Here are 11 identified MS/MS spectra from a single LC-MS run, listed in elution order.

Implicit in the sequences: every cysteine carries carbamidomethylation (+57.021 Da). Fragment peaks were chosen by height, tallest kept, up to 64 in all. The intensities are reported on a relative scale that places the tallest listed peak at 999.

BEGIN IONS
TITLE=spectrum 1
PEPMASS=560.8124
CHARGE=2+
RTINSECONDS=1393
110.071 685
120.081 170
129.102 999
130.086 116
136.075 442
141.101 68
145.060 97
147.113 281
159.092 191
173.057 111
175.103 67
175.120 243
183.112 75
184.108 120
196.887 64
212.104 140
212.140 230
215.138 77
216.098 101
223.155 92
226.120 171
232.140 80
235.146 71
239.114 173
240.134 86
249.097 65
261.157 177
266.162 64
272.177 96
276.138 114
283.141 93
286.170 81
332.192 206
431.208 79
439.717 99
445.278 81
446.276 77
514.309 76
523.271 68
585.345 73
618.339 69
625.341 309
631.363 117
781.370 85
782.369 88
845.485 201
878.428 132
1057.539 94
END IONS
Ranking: {"M(+15.99)KTIWIANK": "very high, 99%"}
PTMs: oxidation on M1
Bond coverage: 6 of 8
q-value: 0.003
Peak identities: [(129.102, "y1-H2O"), (130.086, "y1-NH3"), (147.113, "y1"), (159.092, "imm. W"), (212.140, "b2-CH4SO"), (261.157, "y2"), (276.138, "b2"), (332.192, "y3"), (445.278, "y4"), (631.363, "y5"), (845.485, "y7")]

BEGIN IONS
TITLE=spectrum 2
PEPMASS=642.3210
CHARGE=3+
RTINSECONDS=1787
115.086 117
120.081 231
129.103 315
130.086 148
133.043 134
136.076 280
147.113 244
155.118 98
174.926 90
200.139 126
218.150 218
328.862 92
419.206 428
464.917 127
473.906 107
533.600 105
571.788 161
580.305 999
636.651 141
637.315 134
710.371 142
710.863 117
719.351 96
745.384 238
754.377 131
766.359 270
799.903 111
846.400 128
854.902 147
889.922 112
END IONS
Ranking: {"RFDFRPKPDPYCQAK": "high, 90%"}
PTMs: only the fixed ones
Bond coverage: 5 of 14
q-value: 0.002
Peak identities: [(120.081, "imm. F"), (129.103, "y1-H2O"), (130.086, "y1-NH3"), (133.043, "imm. C(cam)"), (136.076, "imm. Y"), (147.113, "y1"), (200.139, "y2-H2O"), (218.150, "y2"), (419.206, "b3"), (571.788, "b9-NH3 2+"), (580.305, "b9 2+"), (636.651, "parent-NH3 3+"), (710.371, "b11 2+"), (766.359, "y6"), (889.922, "b14 2+")]

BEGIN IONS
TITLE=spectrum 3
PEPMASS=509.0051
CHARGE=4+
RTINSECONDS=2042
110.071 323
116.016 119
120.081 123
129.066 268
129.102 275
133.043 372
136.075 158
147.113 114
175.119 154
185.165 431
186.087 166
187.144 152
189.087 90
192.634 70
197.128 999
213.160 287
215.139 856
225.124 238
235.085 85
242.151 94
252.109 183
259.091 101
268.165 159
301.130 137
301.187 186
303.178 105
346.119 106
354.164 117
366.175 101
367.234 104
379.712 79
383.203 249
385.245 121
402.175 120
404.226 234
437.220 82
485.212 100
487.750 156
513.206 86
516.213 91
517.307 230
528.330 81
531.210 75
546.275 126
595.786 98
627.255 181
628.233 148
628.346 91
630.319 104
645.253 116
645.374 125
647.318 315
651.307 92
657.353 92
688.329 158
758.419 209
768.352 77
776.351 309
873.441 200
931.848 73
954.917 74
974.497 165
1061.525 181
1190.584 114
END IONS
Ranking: {"VLATLCGQESTDTERAPGK": "very high, 99%"}
PTMs: only the fixed ones
Bond coverage: 12 of 18
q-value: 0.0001
Peak identities: [(129.102, "y1-H2O"), (133.043, "imm. C(cam)"), (147.113, "y1"), (185.165, "a2"), (213.160, "b2"), (301.187, "y3"), (346.119, "CGQ internal"), (367.234, "b4-H2O"), (379.712, "y7 2+"), (385.245, "b4"), (437.220, "y8 2+"), (487.750, "y9 2+"), (528.330, "y5"), (595.786, "y11 2+"), (651.307, "y12-NH3 2+"), (688.329, "y13 2+"), (758.419, "y7"), (768.352, "y14 2+"), (873.441, "y8"), (974.497, "y9"), (1061.525, "y10"), (1190.584, "y11")]

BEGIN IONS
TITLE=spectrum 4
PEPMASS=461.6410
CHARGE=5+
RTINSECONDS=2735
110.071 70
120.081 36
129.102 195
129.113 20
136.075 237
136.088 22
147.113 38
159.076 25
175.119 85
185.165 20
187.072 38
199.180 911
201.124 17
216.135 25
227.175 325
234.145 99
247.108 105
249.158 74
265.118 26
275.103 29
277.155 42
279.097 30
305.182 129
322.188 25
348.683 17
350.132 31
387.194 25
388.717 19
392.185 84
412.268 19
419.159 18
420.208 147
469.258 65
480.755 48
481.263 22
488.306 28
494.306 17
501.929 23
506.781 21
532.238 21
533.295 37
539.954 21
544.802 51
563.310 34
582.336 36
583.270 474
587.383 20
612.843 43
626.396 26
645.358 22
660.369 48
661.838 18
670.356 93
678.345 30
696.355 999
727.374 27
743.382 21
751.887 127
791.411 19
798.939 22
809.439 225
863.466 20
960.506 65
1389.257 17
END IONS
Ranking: {"EYGETKGPGPTVKPSGHLFFR": "very high, 99%"}
PTMs: none
Bond coverage: 10 of 20
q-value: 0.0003
Peak identities: [(110.071, "imm. H"), (120.081, "imm. F"), (129.113, "imm. R"), (136.075, "imm. Y"), (175.119, "y1"), (265.118, "a2"), (275.103, "b2-H2O"), (322.188, "y2"), (350.132, "b3"), (388.717, "y6 2+"), (469.258, "y3"), (480.755, "y8 2+"), (544.802, "y9 2+"), (582.336, "y4"), (798.939, "y15 2+"), (863.466, "y7"), (960.506, "y8")]

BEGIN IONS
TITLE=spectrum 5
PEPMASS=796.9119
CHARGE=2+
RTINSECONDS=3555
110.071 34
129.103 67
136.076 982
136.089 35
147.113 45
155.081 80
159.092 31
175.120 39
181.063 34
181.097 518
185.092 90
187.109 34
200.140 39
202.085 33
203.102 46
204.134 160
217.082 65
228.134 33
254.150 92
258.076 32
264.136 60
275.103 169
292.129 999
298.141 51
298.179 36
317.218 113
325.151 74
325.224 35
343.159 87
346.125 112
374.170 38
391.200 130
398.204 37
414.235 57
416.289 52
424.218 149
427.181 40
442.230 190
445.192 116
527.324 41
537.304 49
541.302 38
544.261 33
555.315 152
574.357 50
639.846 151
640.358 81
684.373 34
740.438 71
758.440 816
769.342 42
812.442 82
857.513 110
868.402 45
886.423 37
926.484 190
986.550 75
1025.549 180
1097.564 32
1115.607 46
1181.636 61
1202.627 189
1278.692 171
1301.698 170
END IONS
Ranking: {"YQVSEEVPSGTVIGK": "very high, 99%"}
PTMs: none
Bond coverage: 11 of 14
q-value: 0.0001
Peak identities: [(129.103, "y1-H2O"), (136.076, "imm. Y"), (147.113, "y1"), (185.092, "PS internal"), (187.109, "y2-NH3"), (200.140, "QV-CO internal"), (204.134, "y2"), (217.082, "SE internal"), (228.134, "QV internal"), (264.136, "a2"), (275.103, "b2-NH3"), (292.129, "b2"), (317.218, "y3"), (343.159, "PSGT internal"), (346.125, "SEE internal"), (374.170, "b3-NH3"), (391.200, "b3"), (416.289, "y4"), (442.230, "PSGTV internal"), (445.192, "VSEE internal"), (555.315, "PSGTVI internal"), (574.357, "y6"), (740.438, "y8-H2O"), (758.440, "y8"), (857.513, "y9"), (986.550, "y10"), (1115.607, "y11"), (1202.627, "y12"), (1301.698, "y13")]

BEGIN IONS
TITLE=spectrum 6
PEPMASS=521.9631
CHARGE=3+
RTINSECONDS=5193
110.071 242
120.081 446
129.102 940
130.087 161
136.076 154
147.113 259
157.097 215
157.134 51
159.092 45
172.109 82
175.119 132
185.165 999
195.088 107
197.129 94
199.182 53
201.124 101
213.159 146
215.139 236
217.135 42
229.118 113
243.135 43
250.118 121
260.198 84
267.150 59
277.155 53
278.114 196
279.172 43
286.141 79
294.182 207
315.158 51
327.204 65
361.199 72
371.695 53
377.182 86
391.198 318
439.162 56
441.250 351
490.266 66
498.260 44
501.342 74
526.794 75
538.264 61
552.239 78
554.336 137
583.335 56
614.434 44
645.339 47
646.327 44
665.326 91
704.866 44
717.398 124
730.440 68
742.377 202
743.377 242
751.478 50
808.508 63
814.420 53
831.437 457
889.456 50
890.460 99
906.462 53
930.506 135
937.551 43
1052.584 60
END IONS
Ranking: {"GVEILDEGHILQLK": "very high, 99%"}
PTMs: none
Bond coverage: 11 of 13
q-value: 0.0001
Peak identities: [(110.071, "imm. H"), (129.102, "a2"), (130.087, "y1-NH3"), (147.113, "y1"), (157.097, "b2"), (260.198, "y2"), (286.141, "b3"), (439.162, "DEGH internal"), (501.342, "y4"), (526.794, "y9 2+"), (583.335, "y10 2+"), (614.434, "y5"), (751.478, "y6"), (808.508, "y7"), (937.551, "y8"), (1052.584, "y9")]

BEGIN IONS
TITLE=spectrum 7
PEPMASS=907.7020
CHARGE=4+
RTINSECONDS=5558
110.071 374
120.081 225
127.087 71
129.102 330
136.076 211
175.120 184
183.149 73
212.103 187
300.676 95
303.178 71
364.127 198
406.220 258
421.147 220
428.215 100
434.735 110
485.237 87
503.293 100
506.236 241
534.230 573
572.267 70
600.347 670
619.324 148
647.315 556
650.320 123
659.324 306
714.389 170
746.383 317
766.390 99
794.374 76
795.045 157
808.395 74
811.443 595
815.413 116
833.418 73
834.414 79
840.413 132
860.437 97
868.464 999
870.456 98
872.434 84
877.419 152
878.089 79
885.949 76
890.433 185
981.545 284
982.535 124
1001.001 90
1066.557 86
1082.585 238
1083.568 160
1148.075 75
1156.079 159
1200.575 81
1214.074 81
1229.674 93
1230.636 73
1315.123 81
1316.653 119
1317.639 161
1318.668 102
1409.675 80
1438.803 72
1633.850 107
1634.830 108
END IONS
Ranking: {"(-17.03)-QDHGLIVSGPSKDPDLASGHGPYSFTLGPNPTVQR": "very high, 99%"}
PTMs: cyclisation to pyroglutamate on the N-terminus
Bond coverage: 20 of 34
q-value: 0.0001
Peak identities: [(110.071, "imm. H"), (120.081, "imm. F"), (136.076, "imm. Y"), (175.120, "y1"), (212.103, "PN internal"), (300.676, "y5 2+"), (303.178, "y2"), (364.127, "b3"), (406.220, "y7 2+"), (421.147, "b4"), (428.215, "PSKD internal"), (434.735, "y8 2+"), (485.237, "b10-H2O 2+"), (503.293, "y4"), (506.236, "a5"), (534.230, "b5"), (600.347, "y5"), (619.324, "a6"), (647.315, "b6"), (650.320, "b13-H2O 2+"), (659.324, "b13 2+"), (714.389, "y6"), (746.383, "b7"), (811.443, "y7"), (815.413, "b8-H2O"), (833.418, "b8"), (868.464, "y8"), (872.434, "b9-H2O"), (885.949, "y16 2+"), (890.433, "b9"), (981.545, "y9"), (1082.585, "y10"), (1156.079, "y22 2+"), (1229.674, "y11"), (1315.123, "b26-H2O 2+"), (1317.639, "b13"), (1633.850, "y15")]

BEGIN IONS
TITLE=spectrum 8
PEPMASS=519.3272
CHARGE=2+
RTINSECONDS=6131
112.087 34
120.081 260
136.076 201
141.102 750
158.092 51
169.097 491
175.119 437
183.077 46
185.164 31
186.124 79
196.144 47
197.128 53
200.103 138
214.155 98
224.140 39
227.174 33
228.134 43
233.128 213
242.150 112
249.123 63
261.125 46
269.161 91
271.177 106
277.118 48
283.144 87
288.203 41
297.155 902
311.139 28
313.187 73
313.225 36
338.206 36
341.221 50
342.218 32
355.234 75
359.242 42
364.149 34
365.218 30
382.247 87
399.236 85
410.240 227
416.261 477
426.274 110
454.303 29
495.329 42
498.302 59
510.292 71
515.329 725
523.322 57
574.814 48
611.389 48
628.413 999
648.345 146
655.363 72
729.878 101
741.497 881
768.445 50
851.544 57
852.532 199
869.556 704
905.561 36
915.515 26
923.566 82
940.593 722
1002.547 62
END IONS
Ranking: {"VNVPLNIIR": "very high, 98%"}
PTMs: none
Bond coverage: 5 of 8
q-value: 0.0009
Peak identities: [(112.087, "imm. R-NH3"), (158.092, "y1-NH3"), (175.119, "y1"), (186.124, "a2"), (271.177, "y2-NH3"), (288.203, "y2"), (313.187, "b3"), (382.247, "a4"), (410.240, "b4"), (454.303, "LNII internal"), (495.329, "a5"), (498.302, "y4-NH3"), (515.329, "y4"), (523.322, "b5"), (611.389, "y5-NH3"), (628.413, "y5")]

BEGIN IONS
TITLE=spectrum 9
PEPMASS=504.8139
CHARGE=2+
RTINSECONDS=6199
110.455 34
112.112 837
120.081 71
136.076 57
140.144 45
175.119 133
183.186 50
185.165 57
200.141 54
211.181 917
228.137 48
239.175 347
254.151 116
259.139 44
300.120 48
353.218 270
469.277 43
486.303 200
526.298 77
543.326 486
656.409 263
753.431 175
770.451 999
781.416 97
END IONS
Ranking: {"VPGVAPTLVR": "high, 90%"}
PTMs: none
Bond coverage: 3 of 9
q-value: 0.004
Peak identities: [(175.119, "y1"), (254.151, "b3"), (353.218, "b4"), (656.409, "y6")]

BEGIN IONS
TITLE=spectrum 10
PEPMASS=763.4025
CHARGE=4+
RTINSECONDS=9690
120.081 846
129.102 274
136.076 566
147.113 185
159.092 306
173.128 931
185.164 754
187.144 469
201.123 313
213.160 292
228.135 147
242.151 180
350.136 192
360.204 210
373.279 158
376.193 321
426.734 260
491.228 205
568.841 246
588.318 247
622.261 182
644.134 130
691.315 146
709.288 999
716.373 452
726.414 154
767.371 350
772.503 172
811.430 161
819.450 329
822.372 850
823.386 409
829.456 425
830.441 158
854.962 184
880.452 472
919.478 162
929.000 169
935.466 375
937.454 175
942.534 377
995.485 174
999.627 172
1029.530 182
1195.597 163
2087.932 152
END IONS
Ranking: {"SLDLSHNLISDFAWSDLHNLSALQLLK": "very high, 99%"}
PTMs: none
Bond coverage: 13 of 26
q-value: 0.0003
Peak identities: [(120.081, "imm. F"), (129.102, "y1-H2O"), (147.113, "y1"), (159.092, "imm. W"), (173.128, "a2"), (187.144, "y3 2+"), (201.123, "b2"), (350.136, "SDF internal"), (373.279, "y3"), (568.841, "y10 2+"), (726.414, "y13 2+"), (767.371, "b7"), (772.503, "y7"), (819.450, "y14 2+"), (854.962, "y15 2+"), (880.452, "b8"), (999.627, "y9"), (1029.530, "y18 2+"), (1195.597, "b11")]
Probably co-isolated: VLYDAEISQIHQSVTDTNVILSMDNSR, charge 4, m/z 762.88; its peaks: b2 213.160, y3 376.193, y5 622.261, y6 709.288, y7 822.372, y8 935.466

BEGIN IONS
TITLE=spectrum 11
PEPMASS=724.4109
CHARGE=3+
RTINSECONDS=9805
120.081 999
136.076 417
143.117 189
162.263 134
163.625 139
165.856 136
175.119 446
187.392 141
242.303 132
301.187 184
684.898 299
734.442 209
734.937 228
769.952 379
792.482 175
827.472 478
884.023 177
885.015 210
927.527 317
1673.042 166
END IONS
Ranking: {"GLFSLDAVSGLLQTLRPLDR": "high, 90%"}
PTMs: none
Bond coverage: 8 of 19
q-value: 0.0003
Peak identities: [(120.081, "imm. F"), (143.117, "a2"), (175.119, "y1"), (684.898, "y12 2+"), (734.442, "y13 2+"), (734.937, "y13 2+ M+1"), (769.952, "y14 2+"), (827.472, "y15 2+"), (884.023, "y16 2+"), (885.015, "b17 2+"), (927.527, "y17 2+")]

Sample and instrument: The sample analysed here came from Homo sapiens. Recorded for this sample: material: urine; method: Orbitrap Exploris 480, FAIMS 3 compensation voltages, 180 min gradient. The peptides result from digestion with trypsin. The method of fragmentation was HCD.